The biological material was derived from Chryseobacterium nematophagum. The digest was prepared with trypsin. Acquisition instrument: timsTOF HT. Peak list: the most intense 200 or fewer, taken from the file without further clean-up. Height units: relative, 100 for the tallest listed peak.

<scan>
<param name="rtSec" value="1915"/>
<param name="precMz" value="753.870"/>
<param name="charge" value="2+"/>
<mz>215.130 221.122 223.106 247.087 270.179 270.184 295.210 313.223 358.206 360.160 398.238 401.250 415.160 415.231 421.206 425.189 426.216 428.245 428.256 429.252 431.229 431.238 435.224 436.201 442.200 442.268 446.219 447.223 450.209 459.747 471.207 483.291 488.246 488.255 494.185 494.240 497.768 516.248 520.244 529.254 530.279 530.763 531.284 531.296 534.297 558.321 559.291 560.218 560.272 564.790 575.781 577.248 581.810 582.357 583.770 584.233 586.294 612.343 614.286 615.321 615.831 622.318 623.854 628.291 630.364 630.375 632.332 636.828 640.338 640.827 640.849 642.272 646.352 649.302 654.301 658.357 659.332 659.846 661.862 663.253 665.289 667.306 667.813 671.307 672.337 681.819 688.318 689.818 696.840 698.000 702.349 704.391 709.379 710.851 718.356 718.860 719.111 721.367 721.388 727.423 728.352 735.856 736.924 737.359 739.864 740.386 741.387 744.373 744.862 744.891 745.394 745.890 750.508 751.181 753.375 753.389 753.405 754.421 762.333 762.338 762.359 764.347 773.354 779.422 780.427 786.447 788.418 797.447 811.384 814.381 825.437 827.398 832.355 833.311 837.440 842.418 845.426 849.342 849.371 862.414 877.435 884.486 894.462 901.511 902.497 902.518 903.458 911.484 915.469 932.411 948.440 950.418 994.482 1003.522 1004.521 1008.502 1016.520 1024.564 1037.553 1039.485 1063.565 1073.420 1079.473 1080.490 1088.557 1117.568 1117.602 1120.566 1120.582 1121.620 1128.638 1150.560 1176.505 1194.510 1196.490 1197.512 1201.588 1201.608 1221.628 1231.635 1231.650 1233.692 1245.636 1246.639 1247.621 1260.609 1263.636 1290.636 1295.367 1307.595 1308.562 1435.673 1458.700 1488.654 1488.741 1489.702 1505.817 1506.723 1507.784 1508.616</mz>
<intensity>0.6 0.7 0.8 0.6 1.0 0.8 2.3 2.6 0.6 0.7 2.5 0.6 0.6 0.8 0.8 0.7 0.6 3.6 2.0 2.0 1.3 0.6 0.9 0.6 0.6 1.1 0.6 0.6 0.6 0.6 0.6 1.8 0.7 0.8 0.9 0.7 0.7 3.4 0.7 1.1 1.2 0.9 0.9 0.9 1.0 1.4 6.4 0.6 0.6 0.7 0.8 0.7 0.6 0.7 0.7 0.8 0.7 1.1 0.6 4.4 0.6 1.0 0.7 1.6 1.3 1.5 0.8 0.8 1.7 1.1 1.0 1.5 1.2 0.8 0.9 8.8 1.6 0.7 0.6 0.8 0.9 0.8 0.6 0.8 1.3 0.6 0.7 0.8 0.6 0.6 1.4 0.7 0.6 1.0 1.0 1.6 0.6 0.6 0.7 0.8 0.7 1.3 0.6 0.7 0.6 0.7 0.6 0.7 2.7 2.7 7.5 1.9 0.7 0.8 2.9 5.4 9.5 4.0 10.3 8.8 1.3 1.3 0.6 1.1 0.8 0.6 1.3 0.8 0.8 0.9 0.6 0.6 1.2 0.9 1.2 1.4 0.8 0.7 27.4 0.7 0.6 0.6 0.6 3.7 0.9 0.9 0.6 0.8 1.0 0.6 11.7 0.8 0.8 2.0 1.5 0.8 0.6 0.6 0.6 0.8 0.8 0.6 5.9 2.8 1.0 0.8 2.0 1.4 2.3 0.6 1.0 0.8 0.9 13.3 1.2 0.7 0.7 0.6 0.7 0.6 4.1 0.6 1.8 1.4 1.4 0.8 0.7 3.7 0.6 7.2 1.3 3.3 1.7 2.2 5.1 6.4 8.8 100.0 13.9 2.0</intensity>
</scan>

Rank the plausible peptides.
AKIDMVSPNMNMR (confidence 99%)

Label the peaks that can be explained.
295.210 is b3-H2O | 313.223 is b3 | 360.160 is IDM internal | 425.189 is y7++ | 428.245 is b4 | 429.252 is b4 13C | 488.255 is KIDM internal | 531.296 is a5 | 559.291 is b5 | 630.364 is a6 | 640.338 is b6-H2O | 654.301 is y11++ | 658.357 is b6 | 665.289 is y5 | 718.356 is y12++ | 718.860 is y12++ 13C | 728.352 is b7-NH3 | 744.862 is precursor-H2O++ | 745.394 is b7 | 762.338 is y6 | 832.355 is y7-NH3 | 849.371 is y7 | 948.440 is y8 | 1079.473 is y9 | 1176.505 is y10-H2O | 1194.510 is y10 | 1201.588 is b11 | 1307.595 is y11 | 1435.673 is y12 | 1506.723 is precursor
Probably co-isolated: SYENILLERENK, charge 2, m/z 754.40; its peaks: 494.185 is b4 | 901.511 is y7 | 1128.638 is y9 | 1247.621 is b10